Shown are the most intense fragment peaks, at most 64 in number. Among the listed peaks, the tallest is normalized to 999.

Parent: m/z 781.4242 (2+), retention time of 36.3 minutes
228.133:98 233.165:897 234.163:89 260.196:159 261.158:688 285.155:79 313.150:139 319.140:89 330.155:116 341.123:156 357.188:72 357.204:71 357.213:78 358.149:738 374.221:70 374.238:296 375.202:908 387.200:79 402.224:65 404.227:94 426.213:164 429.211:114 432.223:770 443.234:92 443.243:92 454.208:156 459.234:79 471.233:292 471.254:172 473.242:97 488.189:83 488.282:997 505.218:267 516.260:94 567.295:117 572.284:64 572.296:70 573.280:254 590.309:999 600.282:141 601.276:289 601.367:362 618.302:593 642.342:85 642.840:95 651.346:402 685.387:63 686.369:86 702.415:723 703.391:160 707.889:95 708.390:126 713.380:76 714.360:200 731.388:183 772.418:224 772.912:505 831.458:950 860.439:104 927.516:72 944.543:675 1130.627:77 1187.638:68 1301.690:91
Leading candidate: FLNGWLETINNLK
Match probability: 0.99
Matched intensity: 83%
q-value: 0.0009
Protein: photosystem I (psaB, D9IXI4)
Location: 901-913
Observed mass: 1560.834 Da
Assigned peaks: 228.133 (int(LN)); 233.165 (a2); 260.196 (y2); 261.158 (b2); 285.155 (int(LNG)); 357.188 (b3-H2O); 357.213 (y3-NH3); 358.149 (int(NGW)); 374.238 (y3); 375.202 (b3); 404.227 (a4); 429.211 (int(WLE)); 432.223 (b4); 471.233 (int(LNGW)); 471.254 (y4-NH3); 488.282 (y4); 590.309 (a5); 601.276 (b5-NH3); 601.367 (y5); 618.302 (b5); 642.342 (y11-H2O^2); 642.840 (y11-NH3^2); 651.346 (y11^2); 685.387 (y6-NH3); 702.415 (y6); 703.391 (a6); 707.889 (y12^2); 708.390 (y12^2 isotope); 713.380 (b6-H2O); 714.360 (b6-NH3); 731.388 (b6); 772.418 (prec-H2O^2); 772.912 (prec-NH3^2); 831.458 (y7); 860.439 (b7); 927.516 (y8-NH3); 944.543 (y8); 1130.627 (y9); 1187.638 (y10); 1301.690 (y11)

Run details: The sample was sourced from Chromera velia. Sample details: extract: in-gel tryptic digest. The peptides come from proteins digested with trypsin. What were the spectra measured on? timsTOF SCP.